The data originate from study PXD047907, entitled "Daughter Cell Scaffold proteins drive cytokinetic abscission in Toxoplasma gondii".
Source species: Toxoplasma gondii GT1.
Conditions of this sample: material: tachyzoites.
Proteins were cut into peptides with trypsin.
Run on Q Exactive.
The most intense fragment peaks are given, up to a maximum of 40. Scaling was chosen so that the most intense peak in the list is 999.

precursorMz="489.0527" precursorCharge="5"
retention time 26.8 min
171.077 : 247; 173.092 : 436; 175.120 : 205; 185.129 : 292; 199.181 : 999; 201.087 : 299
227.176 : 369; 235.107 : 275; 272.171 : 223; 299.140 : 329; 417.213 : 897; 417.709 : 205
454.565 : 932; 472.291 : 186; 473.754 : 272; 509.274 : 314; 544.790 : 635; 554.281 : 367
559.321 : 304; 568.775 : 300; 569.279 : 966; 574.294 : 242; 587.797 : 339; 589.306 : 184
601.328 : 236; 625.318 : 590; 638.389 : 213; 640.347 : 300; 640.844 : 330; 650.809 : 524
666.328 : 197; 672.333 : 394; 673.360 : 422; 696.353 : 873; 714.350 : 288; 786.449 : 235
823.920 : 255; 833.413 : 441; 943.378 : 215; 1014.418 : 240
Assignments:
175.120 y1 +R
554.281 y5
625.318 y6 +A
696.353 y7 +A
833.413 y8 +H
473.754 y9²⁺ +L
509.274 y10²⁺ +A
544.790 y11²⁺ +A
823.920 y17²⁺
672.333 y21³⁺
227.176 b2 +LL
199.181 a2
173.092 internal-AE-CO
185.129 internal-LA
201.087 internal-AE
Suggested sequence: LLAESSGHSGTEALAALHAAHGQGR
Match confidence: 99%
Error: +2.6 ppm
Explained intensity: 43%
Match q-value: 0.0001
Protein match: CCT-theta (TGGT1_287500, S7UPG8)
Measured neutral mass: 2440.227 Da
Order not shown by the fragments: A3-E4, S5-H8, S9-L14, H21-G24